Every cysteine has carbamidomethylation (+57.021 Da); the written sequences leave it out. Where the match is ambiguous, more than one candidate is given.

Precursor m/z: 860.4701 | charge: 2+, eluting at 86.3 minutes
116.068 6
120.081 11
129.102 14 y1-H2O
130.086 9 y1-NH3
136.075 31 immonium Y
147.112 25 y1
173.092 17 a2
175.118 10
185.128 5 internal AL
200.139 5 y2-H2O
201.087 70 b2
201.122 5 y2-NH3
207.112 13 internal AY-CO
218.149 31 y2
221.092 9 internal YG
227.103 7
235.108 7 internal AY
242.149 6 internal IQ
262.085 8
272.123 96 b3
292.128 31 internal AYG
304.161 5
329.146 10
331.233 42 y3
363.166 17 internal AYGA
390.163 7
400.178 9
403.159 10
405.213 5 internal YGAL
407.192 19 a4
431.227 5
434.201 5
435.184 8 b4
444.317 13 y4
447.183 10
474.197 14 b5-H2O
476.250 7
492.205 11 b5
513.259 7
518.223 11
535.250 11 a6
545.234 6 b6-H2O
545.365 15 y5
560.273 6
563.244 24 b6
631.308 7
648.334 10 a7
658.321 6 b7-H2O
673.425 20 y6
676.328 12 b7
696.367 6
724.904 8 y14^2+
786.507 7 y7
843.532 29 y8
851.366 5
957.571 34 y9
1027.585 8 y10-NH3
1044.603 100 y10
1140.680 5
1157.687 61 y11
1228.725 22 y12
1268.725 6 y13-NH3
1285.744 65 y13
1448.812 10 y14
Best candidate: AEAYGALSNGIQTILAK - 99%
Modifications: none
Elemental formula: C76H126N20O25
Theoretical neutral mass: 1718.9203 Da
Mass error: +3.1 ppm
Explained intensity: 86%
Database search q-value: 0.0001

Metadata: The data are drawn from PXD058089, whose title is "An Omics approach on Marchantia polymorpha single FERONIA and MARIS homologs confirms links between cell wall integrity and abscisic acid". Derived from Marchantia polymorpha. The sample: run type: fraction series; material: thallus with rhizoids; pooled conditions: Tak-1, Tak-2, Mpfer-1, Mpmri-1; extract: strong cation exchange fractionation; fraction: SCX fraction 7. The proteins had been digested by trypsin. Spectra were recorded on Q Exactive Plus using HCD fragmentation.